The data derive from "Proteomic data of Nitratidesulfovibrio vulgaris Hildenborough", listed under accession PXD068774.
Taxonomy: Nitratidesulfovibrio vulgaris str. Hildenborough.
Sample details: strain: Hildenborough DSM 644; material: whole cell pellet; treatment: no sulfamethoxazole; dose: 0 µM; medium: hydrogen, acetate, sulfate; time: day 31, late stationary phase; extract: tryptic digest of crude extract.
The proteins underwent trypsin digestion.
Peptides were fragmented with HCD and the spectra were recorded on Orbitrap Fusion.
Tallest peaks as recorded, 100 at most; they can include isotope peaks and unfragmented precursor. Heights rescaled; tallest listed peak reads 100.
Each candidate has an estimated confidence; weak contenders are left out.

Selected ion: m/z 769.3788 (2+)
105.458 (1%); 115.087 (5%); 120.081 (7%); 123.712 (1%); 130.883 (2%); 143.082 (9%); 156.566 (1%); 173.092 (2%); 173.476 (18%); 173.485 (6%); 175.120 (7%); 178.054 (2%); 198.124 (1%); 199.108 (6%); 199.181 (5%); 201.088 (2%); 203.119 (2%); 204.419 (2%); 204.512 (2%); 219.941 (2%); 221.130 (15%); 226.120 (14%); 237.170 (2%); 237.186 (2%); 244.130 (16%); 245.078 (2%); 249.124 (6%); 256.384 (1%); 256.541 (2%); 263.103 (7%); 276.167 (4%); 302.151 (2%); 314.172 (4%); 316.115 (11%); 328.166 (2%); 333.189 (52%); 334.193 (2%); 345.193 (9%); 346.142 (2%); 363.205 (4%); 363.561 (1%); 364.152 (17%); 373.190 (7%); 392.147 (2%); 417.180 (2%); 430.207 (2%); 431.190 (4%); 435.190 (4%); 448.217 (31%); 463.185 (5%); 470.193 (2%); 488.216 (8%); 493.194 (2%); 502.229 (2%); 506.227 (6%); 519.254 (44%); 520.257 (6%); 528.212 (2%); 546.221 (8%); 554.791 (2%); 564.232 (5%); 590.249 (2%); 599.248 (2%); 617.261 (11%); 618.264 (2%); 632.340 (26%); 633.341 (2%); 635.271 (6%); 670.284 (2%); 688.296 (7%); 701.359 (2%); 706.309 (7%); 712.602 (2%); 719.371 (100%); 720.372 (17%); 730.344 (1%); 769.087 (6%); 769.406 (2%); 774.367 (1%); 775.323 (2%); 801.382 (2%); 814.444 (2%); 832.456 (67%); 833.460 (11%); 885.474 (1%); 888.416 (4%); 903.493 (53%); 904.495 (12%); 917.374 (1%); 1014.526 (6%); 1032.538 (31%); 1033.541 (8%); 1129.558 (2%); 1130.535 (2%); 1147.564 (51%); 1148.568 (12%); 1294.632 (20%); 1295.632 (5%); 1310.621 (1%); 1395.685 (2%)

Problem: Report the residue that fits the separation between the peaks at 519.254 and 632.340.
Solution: The separation is 113.086, consistent with leucine or isoleucine (L/I) at residue mass 113.084.

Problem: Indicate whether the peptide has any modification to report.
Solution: Reportable modification: yes; deamidation on N12.

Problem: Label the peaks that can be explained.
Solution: 175.120 = y1; 276.167 = y2; 333.189 = y3; 448.217 = y4; 519.254 = y5; 632.340 = y6; 719.371 = y7; 832.456 = y8; 903.493 = y9; 1032.538 = y10; 1147.564 = y11; 1294.632 = y12; 1395.685 = y13; 143.082 = b2; 244.130 = b3; 506.227 = b5; 635.271 = b6; 706.309 = b7; 430.207 = y4-H2O; 431.190 = y4-NH3; 502.229 = y5-NH3; 701.359 = y7-H2O; 814.444 = y8-H2O; 1014.526 = y10-H2O; 1129.558 = y11-H2O; 1130.535 = y11-NH3; 226.120 = b3-H2O; 373.190 = b4-H2O; 488.216 = b5-H2O; 617.261 = b6-H2O; 688.296 = b7-H2O; 801.382 = b8-H2O; 888.416 = b9-H2O; 115.087 = a2; 173.092 = int. AT; 201.088 = int. EA; 221.130 = int. TF-CO; 245.078 = int. DE; 249.124 = int. TF; 263.103 = int. FD; 314.172 = int. EAL; 316.115 = int. DEA; 346.142 = int. TFD-H2O; 364.152 = int. TFD; 392.147 = int. FDE; 435.190 = int. ATFD; 463.185 = int. FDEA; 493.194 = int. TFDE; 120.081 = imm F; 334.193 = y3 isotope; 520.257 = y5 isotope; 618.264 = b6-H2O isotope; 633.341 = y6 isotope; 720.372 = y7 isotope; 833.460 = y8 isotope; 904.495 = y9 isotope; 1033.541 = y10 isotope; 1148.568 = y11 isotope; 1295.632 = y12 isotope

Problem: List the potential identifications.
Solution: AATFDEALSIAN(+0.98)GTR 99%

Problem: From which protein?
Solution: L-glutamate gamma-semialdehyde dehydrogenase (putA, Q725V6), residues 902 to 916.

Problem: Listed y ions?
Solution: y1, y2, y3, y4, y5, y6, y7, y8, y9, y10, y11, y12 and y13.